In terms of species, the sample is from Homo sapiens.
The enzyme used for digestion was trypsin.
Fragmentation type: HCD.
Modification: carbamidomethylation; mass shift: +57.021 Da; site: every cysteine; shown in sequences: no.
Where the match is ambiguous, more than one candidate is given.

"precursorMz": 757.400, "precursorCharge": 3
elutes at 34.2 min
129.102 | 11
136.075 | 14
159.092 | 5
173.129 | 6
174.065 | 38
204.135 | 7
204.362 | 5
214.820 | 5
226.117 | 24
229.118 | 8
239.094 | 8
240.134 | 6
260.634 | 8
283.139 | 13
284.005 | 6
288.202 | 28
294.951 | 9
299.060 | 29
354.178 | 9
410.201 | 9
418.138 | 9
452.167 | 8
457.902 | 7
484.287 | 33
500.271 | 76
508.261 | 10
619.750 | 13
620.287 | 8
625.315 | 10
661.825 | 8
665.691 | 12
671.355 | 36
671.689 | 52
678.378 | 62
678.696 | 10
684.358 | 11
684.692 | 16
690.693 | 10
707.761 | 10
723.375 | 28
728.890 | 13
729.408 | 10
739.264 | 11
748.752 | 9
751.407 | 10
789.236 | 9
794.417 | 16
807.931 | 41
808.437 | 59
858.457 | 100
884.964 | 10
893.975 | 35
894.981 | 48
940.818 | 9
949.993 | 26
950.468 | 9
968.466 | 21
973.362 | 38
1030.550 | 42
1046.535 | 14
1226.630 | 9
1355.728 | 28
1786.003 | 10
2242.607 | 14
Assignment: VTGPQATTGTPLVTMRPASQAGK via the M+1 peak [low, 55%]; alternatively VTGPQ[Deamidated]ATTGTPLVTMRPASQAGK [very low, 35%]
Observed mass: 2269.178 Da (M+1 peak)
Fragment annotation for the leading candidate: 129.102 (y1-H2O), 173.129 (a2), 204.135 (y2), 240.134 (b3-H2O), 283.139 (internal-GPQ), 354.178 (internal-GPQA), 671.355 (y20+++), 671.689 (y20+++ isotope), 678.378 (y13++), 728.890 (y14++), 751.407 (p-NH3+++), 807.931 (y16++), 808.437 (y16++ isotope), 858.457 (y17++), 884.964 (y18-H2O++), 893.975 (y18++), 1046.535 (y10), 1355.728 (y13)